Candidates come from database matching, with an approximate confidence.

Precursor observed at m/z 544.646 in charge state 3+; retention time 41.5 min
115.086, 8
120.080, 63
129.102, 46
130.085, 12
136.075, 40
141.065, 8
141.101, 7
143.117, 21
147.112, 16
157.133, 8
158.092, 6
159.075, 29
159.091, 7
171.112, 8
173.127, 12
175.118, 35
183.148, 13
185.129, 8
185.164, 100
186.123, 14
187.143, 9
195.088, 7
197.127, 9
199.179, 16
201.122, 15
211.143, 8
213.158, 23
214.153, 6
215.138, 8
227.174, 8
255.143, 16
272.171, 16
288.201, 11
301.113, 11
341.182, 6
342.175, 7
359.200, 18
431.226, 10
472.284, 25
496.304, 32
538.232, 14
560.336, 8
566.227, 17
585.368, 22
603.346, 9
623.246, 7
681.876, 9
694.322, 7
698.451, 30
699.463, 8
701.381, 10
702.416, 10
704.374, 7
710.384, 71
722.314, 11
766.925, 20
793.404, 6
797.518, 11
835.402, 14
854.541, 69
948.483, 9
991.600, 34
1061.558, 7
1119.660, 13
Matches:
1) VLGGE(cam)GAHGVLILSPR, 0.75
Precursor neutral mass: 1630.916 Da
Assigned peaks:
internal-LG-CO	143.12
y1-NH3	158.09
internal-LG	171.11
internal-LS-CO	173.13
y1	175.12
a2	185.16
internal-HG	195.09
internal-LI-CO	199.18
internal-LS	201.12
b2	213.16
internal-LI	227.17
y2-NH3	255.14
y2	272.17
internal-GGE(cam)	301.11
y3-NH3	342.18
y3	359.20
y4	472.28
y9^2+	496.30
y11^2+	560.34
y5	585.37
y13^2+	681.88
y6	698.45
y14-H2O^2+	701.38
y14^2+	710.38
y15^2+	766.93
y7	797.52
b9	835.40
y8	854.54
y9	991.60
y11	1119.66

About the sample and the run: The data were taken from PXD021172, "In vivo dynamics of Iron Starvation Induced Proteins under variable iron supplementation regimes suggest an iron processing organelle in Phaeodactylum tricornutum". Sample source (organism): Phaeodactylum tricornutum. Experimental condition: material: cells. The proteins were cleaved with trypsin. Mass spectrometer: Q Exactive Plus.